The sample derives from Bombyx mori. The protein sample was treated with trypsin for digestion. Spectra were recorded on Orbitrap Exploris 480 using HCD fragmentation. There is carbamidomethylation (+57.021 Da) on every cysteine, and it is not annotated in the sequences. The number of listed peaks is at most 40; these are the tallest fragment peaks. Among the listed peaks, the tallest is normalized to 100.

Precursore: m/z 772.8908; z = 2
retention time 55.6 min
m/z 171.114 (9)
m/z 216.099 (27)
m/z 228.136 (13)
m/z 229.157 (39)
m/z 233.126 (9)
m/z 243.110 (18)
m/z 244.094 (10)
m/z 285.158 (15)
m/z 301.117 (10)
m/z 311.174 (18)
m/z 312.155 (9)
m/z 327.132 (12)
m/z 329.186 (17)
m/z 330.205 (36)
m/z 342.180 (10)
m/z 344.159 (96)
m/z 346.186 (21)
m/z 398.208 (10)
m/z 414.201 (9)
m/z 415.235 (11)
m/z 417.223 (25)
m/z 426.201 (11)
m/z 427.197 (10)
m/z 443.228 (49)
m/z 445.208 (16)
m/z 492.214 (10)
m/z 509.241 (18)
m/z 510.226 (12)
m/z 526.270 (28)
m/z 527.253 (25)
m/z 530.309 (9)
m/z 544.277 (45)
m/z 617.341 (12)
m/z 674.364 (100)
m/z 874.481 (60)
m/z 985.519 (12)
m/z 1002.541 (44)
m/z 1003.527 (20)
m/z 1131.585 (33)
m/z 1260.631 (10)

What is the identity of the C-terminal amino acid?
Arginine, symbol R.

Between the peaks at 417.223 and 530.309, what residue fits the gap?
Spacing 113.086 -> leucine or isoleucine (L/I), residue mass 113.084.

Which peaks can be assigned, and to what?
b2+ (171.114); AGGG internal (243.110); b3+ (285.158); GNE internal (301.117); QTV-H2O internal (311.174); QTV internal (329.186); y4+ (346.186); b4+ (414.201); y5+ (417.223); y6+ (530.309); y7+ (617.341); y8+ (674.364); y10+ (874.481); y11-NH3+ (985.519); y11+ (1002.541); y12+ (1131.585); y13+ (1260.631)

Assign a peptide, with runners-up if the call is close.
IGNEEQTVGSIAGGGR, probability 0.99

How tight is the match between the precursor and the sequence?
The m/z calculates to 772.8868, so the error is +5.2 ppm.

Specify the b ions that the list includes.
b2, b3 and b4.

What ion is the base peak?
Identity of m/z 674.364: y8+ - the last 8 residues (GSIAGGGR), charge 1+.

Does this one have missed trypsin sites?
Missed cleavages: none.